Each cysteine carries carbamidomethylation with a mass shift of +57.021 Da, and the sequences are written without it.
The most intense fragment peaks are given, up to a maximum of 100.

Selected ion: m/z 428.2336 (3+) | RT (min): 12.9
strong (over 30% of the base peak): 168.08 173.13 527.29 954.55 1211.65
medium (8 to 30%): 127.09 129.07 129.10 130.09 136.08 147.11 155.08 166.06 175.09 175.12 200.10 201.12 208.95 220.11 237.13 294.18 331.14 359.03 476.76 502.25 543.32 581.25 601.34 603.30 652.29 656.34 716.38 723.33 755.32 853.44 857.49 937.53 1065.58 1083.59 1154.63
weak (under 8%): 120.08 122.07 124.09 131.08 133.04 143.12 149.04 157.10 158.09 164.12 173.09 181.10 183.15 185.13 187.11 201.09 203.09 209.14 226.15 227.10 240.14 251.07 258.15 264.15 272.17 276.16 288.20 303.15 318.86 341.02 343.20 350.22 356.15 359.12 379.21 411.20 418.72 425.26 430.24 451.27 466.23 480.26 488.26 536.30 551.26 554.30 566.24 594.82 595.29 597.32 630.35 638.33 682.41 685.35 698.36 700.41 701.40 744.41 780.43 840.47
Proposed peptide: AGAEPGTRPSLAR [99%]
PTMs: none; Molecular formula: C53H91N19O18; Monoisotopic mass: 1281.6789 Da; Mass error: +0.0 ppm; Cleavages seen: 8 of 12; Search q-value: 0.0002; Protein match: Myosin light chain kinase 3 (MYLK3, Q32MK0); Position in protein: 420-432; Species: Homo sapiens; Order not shown by the fragments: G6-T7, P9-A12
Peaks accounted for: y9 at 954.55 | y12 at 1211.65 | y1 at 175.12 | y11 at 1154.63 | y9-NH3 at 937.53 | b2 at 129.07 | y10 at 1083.59 | y5 at 543.32 | b3 at 200.10 | y10-H2O at 1065.58 | y8 at 857.49 | y6++ at 350.22 | y1-NH3 at 158.09 | y12-H2O++ at 597.32 | y8-NH3 at 840.47

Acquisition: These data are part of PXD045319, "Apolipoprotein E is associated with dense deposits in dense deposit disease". Sample organism: Homo sapiens. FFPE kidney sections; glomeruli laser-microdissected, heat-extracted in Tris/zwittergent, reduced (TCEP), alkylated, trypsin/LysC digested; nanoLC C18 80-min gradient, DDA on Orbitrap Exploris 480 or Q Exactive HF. Sample details: material: laser-microdissected glomeruli (FFPE kidney biopsy). Protease for the digest: trypsin.